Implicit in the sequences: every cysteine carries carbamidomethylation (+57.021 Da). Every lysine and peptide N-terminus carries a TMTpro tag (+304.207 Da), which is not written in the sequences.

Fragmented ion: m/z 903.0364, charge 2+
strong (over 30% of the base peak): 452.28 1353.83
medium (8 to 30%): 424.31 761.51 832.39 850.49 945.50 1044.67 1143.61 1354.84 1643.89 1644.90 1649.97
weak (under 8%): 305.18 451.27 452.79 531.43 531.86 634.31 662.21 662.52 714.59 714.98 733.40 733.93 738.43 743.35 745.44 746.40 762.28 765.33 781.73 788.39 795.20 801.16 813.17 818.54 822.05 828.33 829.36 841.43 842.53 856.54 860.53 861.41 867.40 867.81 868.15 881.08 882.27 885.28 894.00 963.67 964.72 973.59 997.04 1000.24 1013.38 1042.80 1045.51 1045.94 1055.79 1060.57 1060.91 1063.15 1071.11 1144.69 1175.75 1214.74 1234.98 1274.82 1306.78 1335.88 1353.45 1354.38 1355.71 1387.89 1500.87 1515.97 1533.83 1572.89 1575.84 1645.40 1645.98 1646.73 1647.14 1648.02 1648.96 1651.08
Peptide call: FPLVVLSPGFTAPR
Certainty: very strong, 99%
Alternatives: nothing close
Modifications: only the fixed ones | Formula: C81[13C]7H138N18[15N]2O20 | Theoretical neutral mass: 1804.0572 Da | Matched intensity: 55% | Measured neutral mass: 1804.058 Da | Order taken from the database: P2-L3, P8-G9, F10-R14
Marked peaks: y(13) 1353.83, b(1) 452.28, y(10) 1044.67, y(8) 832.39, y(9) 945.50, y(11) 1143.61, b(4) 761.51, a(1) 424.31, b(6) 973.59, y(7) 745.44, b(5) 860.53, b(3) 662.52, b(7) 1060.57, b(5)-H2O 842.53, precursor-H2O^2+ 894.00, b(9) 1214.74, b(5) isotope 861.41, y(7) isotope 746.40, y(11) isotope 1144.69, y(10) isotope 1045.51

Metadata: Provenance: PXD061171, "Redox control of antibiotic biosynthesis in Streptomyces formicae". The sample originates from Streptomyces formicae. Conditions of this sample: material: whole-cell biomass; medium: SFM agar; time: 5 days growth. Peptides were generated by digestion with trypsin. The mass spectrometer used was Orbitrap Eclipse, with CID as the fragmentation method. Expect fragment mass errors of up to 0.5 m/z.